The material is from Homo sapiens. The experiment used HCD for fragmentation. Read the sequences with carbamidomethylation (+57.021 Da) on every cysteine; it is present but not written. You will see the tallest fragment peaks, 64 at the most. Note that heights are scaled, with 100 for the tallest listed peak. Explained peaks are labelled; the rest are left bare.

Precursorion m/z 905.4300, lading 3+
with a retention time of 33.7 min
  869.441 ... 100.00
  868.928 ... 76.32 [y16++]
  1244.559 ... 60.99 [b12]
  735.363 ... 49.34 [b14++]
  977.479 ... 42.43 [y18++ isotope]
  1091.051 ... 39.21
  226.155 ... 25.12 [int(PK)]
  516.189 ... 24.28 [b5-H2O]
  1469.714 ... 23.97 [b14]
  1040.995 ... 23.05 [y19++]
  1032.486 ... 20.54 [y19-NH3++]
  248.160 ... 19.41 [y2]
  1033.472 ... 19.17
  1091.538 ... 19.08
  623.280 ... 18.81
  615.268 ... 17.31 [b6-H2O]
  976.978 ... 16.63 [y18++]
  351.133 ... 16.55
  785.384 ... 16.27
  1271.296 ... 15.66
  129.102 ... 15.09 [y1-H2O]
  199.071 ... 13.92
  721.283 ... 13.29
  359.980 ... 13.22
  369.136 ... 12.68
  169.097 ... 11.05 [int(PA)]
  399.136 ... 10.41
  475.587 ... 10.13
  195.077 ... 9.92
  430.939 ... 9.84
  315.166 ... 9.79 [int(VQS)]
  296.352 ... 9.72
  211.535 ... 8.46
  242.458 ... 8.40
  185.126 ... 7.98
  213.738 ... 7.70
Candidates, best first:
1) ETSSEVQSEPAVPKPEDDTPVQDTK isolated at M+1 (90%)
Modifications: none | Monoisotopic mass: 2712.2614 Da | Source protein: CapZ-interacting protein (RCSD1, Q6JBY9)